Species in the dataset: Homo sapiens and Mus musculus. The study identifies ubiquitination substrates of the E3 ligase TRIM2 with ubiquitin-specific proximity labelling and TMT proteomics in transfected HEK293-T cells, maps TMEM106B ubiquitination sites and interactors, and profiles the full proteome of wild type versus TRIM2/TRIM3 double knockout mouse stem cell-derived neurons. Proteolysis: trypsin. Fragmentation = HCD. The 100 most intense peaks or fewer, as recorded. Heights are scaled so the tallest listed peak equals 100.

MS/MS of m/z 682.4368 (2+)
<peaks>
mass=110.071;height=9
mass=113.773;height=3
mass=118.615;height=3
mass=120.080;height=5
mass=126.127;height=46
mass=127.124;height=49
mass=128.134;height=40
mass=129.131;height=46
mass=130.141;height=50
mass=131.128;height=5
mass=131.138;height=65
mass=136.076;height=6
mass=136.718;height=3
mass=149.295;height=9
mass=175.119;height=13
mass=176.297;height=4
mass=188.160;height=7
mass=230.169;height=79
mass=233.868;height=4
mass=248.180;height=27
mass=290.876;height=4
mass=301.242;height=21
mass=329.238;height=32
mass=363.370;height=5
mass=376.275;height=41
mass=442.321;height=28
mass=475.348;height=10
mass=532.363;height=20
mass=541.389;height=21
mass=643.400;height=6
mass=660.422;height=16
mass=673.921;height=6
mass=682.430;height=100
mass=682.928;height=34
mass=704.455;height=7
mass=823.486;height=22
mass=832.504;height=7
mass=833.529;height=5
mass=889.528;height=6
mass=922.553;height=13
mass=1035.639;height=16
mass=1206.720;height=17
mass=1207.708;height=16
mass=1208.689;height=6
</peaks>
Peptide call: (tmt)-VLVYQGVK(tmt) - almost certain, 99%
Modifications: a TMT 6/10/11-plex tag on the N-terminus and a TMT 6/10/11-plex tag on K8
Chemical formula: C59[13C]8H112N12[15N]2O15
Mass error: -3.7 ppm
Share of listed intensity explained: 70%
Bonds covered: 7 of 7
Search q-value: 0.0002
Observed mass: 1362.859 Da
Order not fixed by the main ion series: none
Fragment ions: 230.17 tag ion, 131.14 reporter ion, 130.14 reporter ion, 127.12 reporter ion, 126.13 reporter ion, 129.13 reporter ion, 376.28 y1, 128.13 reporter ion, 329.24 b1, 442.32 b2, 823.49 y5, 541.39 b3, 301.24 a1, 532.36 y3, 660.42 y4, 1035.64 y7, 922.55 y6, 475.35 y2, 704.46 b4, 832.50 b5, 673.92 prec-NH3^2, 889.53 b6, 136.08 Imm-Y, 643.40 y4-NH3